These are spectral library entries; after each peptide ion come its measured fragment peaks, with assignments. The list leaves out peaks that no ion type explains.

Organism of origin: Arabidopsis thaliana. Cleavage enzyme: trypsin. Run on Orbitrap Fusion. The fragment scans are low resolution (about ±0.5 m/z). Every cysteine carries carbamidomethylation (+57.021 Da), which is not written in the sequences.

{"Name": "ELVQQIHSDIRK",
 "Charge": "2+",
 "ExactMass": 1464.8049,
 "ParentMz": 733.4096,
 "mz": [147.16, 215.08, 243.06, 342.09, 416.32, 417.26, 470.28, 531.25, 563.22, 598.37, 612.37, 618.38, 669.21, 724.84, 755.38, 756.54, 831.45, 848.60, 868.43, 978.41, 979.59, 980.63, 996.62, 997.59, 1050.57, 1051.54, 1124.65, 1125.64, 1223.63],
 "abundance": [13, 30, 42, 16, 95, 21, 14, 14, 43, 22, 48, 32, 32, 100, 71, 28, 11, 8, 62, 7, 13, 8, 47, 22, 43, 24, 35, 21, 10],
 "label": ["y1", "a2", "b2", "b3", "y3", "y3 isotope", "b4", "y4", "y9++", "b5", "y10++", "y5", "y11++", "precursor-H2O++", "y6", "y6 isotope", "b7-NH3", "b7", "y7", "y8-H2O", "y8-NH3", "y8-NH3 isotope", "y8", "y8 isotope", "b9", "b9 isotope", "y9", "y9 isotope", "y10"]}
Confidence in the match: 99%

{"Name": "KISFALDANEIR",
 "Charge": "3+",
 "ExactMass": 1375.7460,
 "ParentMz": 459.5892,
 "mz": [157.02, 175.08, 288.21, 329.12, 417.29, 476.29, 529.36, 531.29, 532.31, 547.31, 548.38, 585.27, 602.38, 660.44, 699.35, 717.35, 718.36, 775.44, 776.41, 830.42],
 "abundance": [6, 52, 65, 10, 35, 30, 14, 85, 26, 100, 34, 17, 75, 19, 15, 100, 45, 32, 14, 7],
 "label": ["y1-H2O", "y1", "y2", "b3", "y3", "b4", "b5-H2O", "y4", "y4 isotope", "b5", "b5 isotope", "y5-NH3", "y5", "b6", "y6-H2O", "y6", "y6 isotope", "b7", "b7 isotope", "y7"]}
Confidence in the match: 99%